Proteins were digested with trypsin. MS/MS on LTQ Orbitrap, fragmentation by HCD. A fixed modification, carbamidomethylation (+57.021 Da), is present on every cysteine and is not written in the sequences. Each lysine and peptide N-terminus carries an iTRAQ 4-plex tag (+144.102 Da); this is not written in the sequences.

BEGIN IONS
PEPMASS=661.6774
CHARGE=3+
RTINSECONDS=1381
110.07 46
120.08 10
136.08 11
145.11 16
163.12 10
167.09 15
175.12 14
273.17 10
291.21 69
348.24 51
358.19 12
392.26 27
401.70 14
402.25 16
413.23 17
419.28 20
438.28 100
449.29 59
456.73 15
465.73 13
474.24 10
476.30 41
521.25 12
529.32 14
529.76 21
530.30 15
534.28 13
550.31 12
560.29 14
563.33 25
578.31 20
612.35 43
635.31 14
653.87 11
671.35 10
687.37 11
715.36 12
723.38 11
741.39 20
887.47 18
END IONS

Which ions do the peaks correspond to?
y1: 291.21
y2: 392.26
y3: 449.29
y4: 612.35
y5: 741.39
b1: 273.17
b4: 578.31
b5: 715.36
b5++: 358.19
b6++: 401.70
b7++: 465.73
b8++: 529.76
y5-H2O: 723.38
b3-H2O: 413.23
b4-H2O: 560.29
b7-H2O++: 456.73
a4: 550.31
a5: 687.37
immonium H: 110.07
immonium F: 120.08
immonium Y: 136.08

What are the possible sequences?
1. QGTFHSQQALEYGTK (very strong)

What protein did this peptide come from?
Succinate--CoA ligase [ADP/GDP-forming] subunit alpha, mitochondrial (SUCLG1, P53597), residues 67 to 81.

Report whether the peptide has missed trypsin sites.
None were missed.

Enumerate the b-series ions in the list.
b1, b4, b5, b6, b7 and b8.